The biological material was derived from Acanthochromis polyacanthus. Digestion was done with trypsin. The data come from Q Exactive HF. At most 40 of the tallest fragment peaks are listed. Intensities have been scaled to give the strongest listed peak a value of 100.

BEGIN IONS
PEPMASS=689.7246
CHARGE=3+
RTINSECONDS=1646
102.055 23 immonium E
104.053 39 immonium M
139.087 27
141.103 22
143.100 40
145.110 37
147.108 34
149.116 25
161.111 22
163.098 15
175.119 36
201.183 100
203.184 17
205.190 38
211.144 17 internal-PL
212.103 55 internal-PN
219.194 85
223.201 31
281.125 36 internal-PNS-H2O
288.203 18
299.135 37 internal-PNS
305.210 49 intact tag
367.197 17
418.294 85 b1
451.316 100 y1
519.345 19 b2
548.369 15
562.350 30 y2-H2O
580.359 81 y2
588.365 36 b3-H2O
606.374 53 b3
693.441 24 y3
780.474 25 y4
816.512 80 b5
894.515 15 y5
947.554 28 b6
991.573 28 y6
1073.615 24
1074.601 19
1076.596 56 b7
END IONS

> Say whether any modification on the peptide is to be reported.
Yes: an iTRAQ 8-plex tag on the N-terminus and an iTRAQ 8-plex tag on K13.

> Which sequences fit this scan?
- [iTRAQ8plex]-ITSPLMEPNSIEK[iTRAQ8plex], 99%